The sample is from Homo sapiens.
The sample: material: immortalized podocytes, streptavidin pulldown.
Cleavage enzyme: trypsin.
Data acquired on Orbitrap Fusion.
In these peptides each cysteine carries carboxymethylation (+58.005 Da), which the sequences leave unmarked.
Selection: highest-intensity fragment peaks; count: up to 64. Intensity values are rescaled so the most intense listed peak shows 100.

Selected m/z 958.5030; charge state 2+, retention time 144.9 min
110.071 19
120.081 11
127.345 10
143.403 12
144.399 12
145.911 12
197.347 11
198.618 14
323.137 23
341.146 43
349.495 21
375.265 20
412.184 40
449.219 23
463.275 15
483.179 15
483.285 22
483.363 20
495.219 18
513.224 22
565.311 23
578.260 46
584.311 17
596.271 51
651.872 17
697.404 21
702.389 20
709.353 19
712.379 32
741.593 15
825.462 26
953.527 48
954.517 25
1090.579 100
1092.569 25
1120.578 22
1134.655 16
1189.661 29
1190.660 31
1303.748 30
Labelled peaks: {"y5": 565.31, "y6 +F": 712.38, "y7 +I": 825.46, "y8 +Q": 953.53, "y9 +H": 1090.58, "y10 +V": 1189.66, "y11^2 +L": 651.87, "y12^2 +T": 702.39, "b3 +(pyro)-QTQ": 341.15, "b4 +A": 412.18, "b5 +T": 513.22, "b3-18": 323.14, "b5-18": 495.22, "b6-18": 596.27, "b7-18": 709.35, "imm. H": 110.07, "imm. F": 120.08, "y10 isotope": 1190.66}
Top candidate: (pyro)-QTQATTLVHQIFGGYLR
Estimated probability: 0.99
Molecular formula: C87H134N24O25
Theoretical neutral mass: 1914.9952 Da
Mass error: -2.0 ppm
Explained intensity: 58%
Protein: Ubiquitin carboxyl-terminal hydrolase 36 (USP36, Q9P275)
Residues whose order the peaks leave open: Q1-Q3, G13-R17